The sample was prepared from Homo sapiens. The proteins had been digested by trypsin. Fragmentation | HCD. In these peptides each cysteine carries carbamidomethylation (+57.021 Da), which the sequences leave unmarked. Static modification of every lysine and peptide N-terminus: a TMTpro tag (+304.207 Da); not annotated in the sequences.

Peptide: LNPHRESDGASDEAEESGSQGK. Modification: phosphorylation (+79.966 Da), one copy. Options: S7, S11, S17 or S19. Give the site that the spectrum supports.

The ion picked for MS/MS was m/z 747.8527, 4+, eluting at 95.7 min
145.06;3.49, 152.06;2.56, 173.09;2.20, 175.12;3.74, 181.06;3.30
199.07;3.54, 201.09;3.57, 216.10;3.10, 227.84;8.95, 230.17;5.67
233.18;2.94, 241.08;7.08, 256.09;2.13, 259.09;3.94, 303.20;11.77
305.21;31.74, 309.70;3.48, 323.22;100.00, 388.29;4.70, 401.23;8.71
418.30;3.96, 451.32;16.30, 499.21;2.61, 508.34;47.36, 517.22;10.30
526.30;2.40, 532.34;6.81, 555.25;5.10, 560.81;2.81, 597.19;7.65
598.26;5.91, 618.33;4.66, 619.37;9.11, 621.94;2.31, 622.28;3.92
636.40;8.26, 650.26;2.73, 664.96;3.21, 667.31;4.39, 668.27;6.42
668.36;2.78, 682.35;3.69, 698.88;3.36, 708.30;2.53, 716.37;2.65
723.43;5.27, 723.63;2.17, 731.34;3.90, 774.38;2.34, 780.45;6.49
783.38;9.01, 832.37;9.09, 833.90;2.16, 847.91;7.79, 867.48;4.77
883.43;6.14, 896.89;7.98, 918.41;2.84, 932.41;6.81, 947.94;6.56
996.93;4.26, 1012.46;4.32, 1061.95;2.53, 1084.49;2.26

The modification is on S7: LNPHRES(+79.97)DGASDEAEESGSQGK. Looking at b8++ at 667.31 and b10++ at 731.34, the match is with S7, not with S11. What is seen for b12++ at 832.37, b13++ at 896.89 and b14++ at 932.41 fits S7 and does not fit S17. The evidence from b12++ at 832.37, b13++ at 896.89 and b14++ at 932.41 fits S7 and not S19.

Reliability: 99%
Annotated peaks:
* 145.06 = int. SG
* 173.09 = int. EA-CO
* 201.09 = int. EA
* 216.10 = int. SQ
* 241.08 = int. EE-H2O
* 259.09 = int. EE
* 305.21 = cleaved tag
* 418.30 = b1
* 451.32 = y1
* 508.34 = y2
* 526.30 = b6++
* 532.34 = b2
* 555.25 = b12+++
* 560.81 = b7-H3PO4++
* 598.26 = b13+++
* 618.33 = b8-H3PO4++
* 619.37 = y3-NH3
* 621.94 = b14+++
* 622.28 = b14+++ 13C
* 636.40 = y3
* 664.96 = b15+++
* 667.31 = b8++
* 682.35 = b10-H3PO4++
* 723.43 = y4
* 731.34 = b10++
* 780.45 = y5
* 783.38 = b12-H3PO4++
* 832.37 = b12++
* 847.91 = b13-H3PO4++
* 867.48 = y6
* 883.43 = b14-H3PO4++
* 896.89 = b13++
* 932.41 = b14++
* 947.94 = b15-H3PO4++
* 996.93 = b15++
* 1012.46 = b16-H3PO4++
* 1084.49 = b18-H3PO4++